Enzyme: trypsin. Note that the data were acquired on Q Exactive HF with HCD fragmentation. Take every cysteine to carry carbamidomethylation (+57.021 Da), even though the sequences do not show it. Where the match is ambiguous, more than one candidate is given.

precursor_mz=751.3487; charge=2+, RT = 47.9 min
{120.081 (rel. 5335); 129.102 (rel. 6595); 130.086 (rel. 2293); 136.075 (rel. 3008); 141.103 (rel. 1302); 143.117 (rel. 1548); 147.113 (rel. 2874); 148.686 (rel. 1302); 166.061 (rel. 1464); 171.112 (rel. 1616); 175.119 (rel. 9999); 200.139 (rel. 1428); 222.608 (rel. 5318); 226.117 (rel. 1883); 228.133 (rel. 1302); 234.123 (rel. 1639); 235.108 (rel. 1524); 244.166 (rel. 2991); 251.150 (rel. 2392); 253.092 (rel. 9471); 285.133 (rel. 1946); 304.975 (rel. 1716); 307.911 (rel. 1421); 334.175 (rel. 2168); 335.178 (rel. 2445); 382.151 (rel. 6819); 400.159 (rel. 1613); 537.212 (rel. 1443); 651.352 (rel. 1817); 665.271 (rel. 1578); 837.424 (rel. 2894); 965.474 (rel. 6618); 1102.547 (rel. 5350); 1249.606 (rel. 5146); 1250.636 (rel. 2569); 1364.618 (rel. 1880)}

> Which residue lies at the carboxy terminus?
The residue is arginine (R).

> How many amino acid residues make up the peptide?
11 residues long.

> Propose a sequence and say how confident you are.
  HDFHQWAIYER (confidence 99%)

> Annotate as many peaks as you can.
175.119 → y1
651.352 → y5
837.424 → y6
965.474 → y7
1102.547 → y8
1249.606 → y9
1364.618 → y10
253.092 → b2
400.159 → b3
537.212 → b4
665.271 → b5
382.151 → b3-H2O
285.133 → int(FH)
120.081 → imm(F)
136.075 → imm(Y)

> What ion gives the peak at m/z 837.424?
The signal at m/z 837.424 is annotated y6: the last 6 residues (WAIYER), charge 1+.